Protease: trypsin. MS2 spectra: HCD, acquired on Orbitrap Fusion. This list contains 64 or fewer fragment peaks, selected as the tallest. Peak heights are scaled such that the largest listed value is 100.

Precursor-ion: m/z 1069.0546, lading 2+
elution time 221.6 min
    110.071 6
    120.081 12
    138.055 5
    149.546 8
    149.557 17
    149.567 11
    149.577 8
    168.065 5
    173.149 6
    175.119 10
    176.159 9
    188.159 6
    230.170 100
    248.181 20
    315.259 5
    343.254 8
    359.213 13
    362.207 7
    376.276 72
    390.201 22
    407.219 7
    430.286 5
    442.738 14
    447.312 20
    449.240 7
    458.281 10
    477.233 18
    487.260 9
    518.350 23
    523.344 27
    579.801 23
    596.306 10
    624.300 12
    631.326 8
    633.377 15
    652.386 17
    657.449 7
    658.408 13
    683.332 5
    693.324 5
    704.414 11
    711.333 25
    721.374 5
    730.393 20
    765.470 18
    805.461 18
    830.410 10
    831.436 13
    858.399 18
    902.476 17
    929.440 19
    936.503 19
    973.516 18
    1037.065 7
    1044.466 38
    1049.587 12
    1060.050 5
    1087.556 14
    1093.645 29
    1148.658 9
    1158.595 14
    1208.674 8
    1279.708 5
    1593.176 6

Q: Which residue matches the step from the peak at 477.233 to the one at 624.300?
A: Peak-to-peak difference 147.067; matches phenylalanine (F), residue mass 147.068.

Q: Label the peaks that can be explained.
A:
mz,ion
120.081,imm. F
230.170,intact tag
362.207,a1
376.276,y1
390.201,b1
449.240,a2
477.233,b2
523.344,y2
596.306,a3
624.300,b3
652.386,y3
693.324,b4-H2O
711.333,b4
765.470,y4
830.410,a5
858.399,b5
929.440,b6
1044.466,b7
1060.050,precursor-H2O 2+
1093.645,y8
1208.674,y9
1279.708,y10

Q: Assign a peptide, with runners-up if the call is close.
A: [TMT6plex]-C[Carbamidomethyl]SFSFAN[Deamidated]GTAVLEFK[TMT6plex] (confident, 99%)

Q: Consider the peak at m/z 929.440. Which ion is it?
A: The annotation at m/z 929.440 is b6, which stands for the first 6 residues (CSFSFA), charge 1+.

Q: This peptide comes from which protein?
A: Titin (A0A480SN35), residues 3859 to 3873 (shared; other genes: 4).